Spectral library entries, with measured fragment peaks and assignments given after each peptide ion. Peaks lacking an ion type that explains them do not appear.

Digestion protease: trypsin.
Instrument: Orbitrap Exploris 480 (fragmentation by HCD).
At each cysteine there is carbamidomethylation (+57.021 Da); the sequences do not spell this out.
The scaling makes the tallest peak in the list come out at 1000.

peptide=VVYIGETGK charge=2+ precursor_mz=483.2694
m/z 171.1492, y 1000, ion a2
m/z 767.3934, y 804, ion y7
m/z 491.2460, y 467, ion y5
m/z 199.1441, y 392, ion b2
m/z 136.0757, y 333, ion Y immonium
m/z 604.3301, y 254, ion y6
m/z 305.1819, y 215, ion y3
m/z 129.1023, y 202, ion y1-18
m/z 249.1597, y 181, ion internal YI-28
m/z 866.4617, y 106, ion y8
m/z 204.1344, y 78, ion y2
m/z 147.1129, y 75, ion y1
m/z 277.1549, y 58, ion internal YI
m/z 362.2075, y 56, ion b3
m/z 434.2235, y 44, ion y4
m/z 749.3835, y 38, ion y7-18
m/z 288.1187, y 37, ion internal GET
m/z 235.1442, y 34, ion internal VY-28
m/z 473.2356, y 30, ion y5-18
m/z 263.1392, y 30, ion internal VY
m/z 130.0865, y 29, ion y1-17
m/z 143.1182, y 28, ion internal IG-28
m/z 187.0713, y 25, ion internal GE
m/z 300.1551, y 24, ion internal IGE
m/z 171.1131, y 23, ion internal IG
m/z 463.2179, y 21, ion internal YIGE
m/z 102.0550, y 18, ion E immonium
m/z 345.1409, y 17, ion internal GETG
m/z 287.1716, y 16, ion y3-18
m/z 586.3206, y 16, ion y6-18
m/z 384.1999, y 15, ion y7^2
P(correct): 99%

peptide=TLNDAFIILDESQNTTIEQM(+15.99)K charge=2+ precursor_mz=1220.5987
m/z 551.2496, y 1000, ion y4
m/z 1552.7155, y 965, ion y13
m/z 1439.6322, y 879, ion y12
m/z 1665.7998, y 706, ion y14
m/z 662.3140, y 667, ion b6
m/z 644.3040, y 604, ion b6-18
m/z 775.3983, y 571, ion b7
m/z 757.3871, y 487, ion b7-18
m/z 1195.5629, y 442, ion y10
m/z 1488.7167, y 381, ion y13-64
m/z 1324.6046, y 372, ion y11
m/z 758.3747, y 363, ion b7-17
m/z 888.4825, y 344, ion b8
m/z 497.2357, y 339, ion b5-18
m/z 980.4705, y 321, ion y8
m/z 664.3329, y 320, ion y5
m/z 1601.8025, y 313, ion y14-64
m/z 645.2899, y 300, ion b6-17
m/z 1375.6368, y 293, ion y12-64
m/z 765.3799, y 291, ion y6
m/z 515.2463, y 286, ion b5
m/z 487.2509, y 273, ion a5
m/z 294.1484, y 268, ion y2
m/z 866.4300, y 263, ion y7
m/z 444.2083, y 261, ion b4
m/z 448.1826, y 257, ion internal NDAF
m/z 1778.8873, y 240, ion y15
m/z 215.1390, y 232, ion b2
m/z 187.1441, y 231, ion a2
m/z 301.1141, y 222, ion internal NDA
m/z 870.4711, y 220, ion b8-18
m/z 871.4639, y 215, ion b8-17
m/z 422.2067, y 215, ion y3
m/z 533.2371, y 209, ion y4-18
m/z 404.1964, y 186, ion y3-18
m/z 1108.5295, y 180, ion y9
m/z 1131.5631, y 176, ion y10-64
m/z 405.1790, y 160, ion y3-17
m/z 747.4081, y 133, ion a7
m/z 147.1129, y 128, ion y1
m/z 426.1978, y 122, ion b4-18
m/z 343.1611, y 113, ion internal LND
m/z 334.1403, y 111, ion internal DAF
m/z 230.0767, y 109, ion internal ND
m/z 329.1813, y 104, ion b3
m/z 634.3199, y 101, ion a6
m/z 120.0808, y 98, ion F immonium
m/z 802.4327, y 95, ion y7-64
m/z 498.2165, y 93, ion b5-17
P(correct): 99%